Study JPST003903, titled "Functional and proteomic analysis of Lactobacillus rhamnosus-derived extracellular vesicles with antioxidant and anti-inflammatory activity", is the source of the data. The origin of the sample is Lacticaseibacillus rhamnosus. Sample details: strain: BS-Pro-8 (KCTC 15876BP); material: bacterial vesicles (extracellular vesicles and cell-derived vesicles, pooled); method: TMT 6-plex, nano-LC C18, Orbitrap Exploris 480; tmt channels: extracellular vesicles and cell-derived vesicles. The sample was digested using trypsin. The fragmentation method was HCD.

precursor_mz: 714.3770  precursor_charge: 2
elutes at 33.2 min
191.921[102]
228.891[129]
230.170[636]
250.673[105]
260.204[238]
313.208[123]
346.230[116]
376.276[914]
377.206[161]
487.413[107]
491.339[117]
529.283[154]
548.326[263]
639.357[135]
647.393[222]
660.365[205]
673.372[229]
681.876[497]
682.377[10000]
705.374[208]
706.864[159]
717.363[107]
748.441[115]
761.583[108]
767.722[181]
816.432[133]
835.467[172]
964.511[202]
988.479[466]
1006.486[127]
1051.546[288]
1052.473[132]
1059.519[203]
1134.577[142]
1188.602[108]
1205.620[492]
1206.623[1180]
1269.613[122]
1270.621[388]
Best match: [TMT6plex]-M[Oxidation]SESTVGDK[TMT6plex]
Probability correct: 90%
Theoretical neutral mass: 1426.7379 Da
Backbone bonds with an ion: 7 of 8
Protein match: ATP-dependent 6-phosphofructokinase (pfkA, A0A0E3CQC0)
Taxon: Lacticaseibacillus rhamnosus
Observed mass: 1426.739 Da
Residues whose order the peaks leave open: G7-D8
Peak annotations: 376.276 = y1 | 548.326 = y3 | 647.393 = y4 | 748.441 = y5 | 835.467 = y6 | 964.511 = y7 | 1051.546 = y8 | 377.206 = b1 | 1052.473 = b8 | 529.283 = b3-CH4SO | 717.363 = b5-CH4SO | 816.432 = b6-CH4SO | 988.479 = b8-CH4SO | 682.377 = precursor-CH4SO(2+) | 705.374 = precursor-H2O(2+) | 230.170 = cleaved tag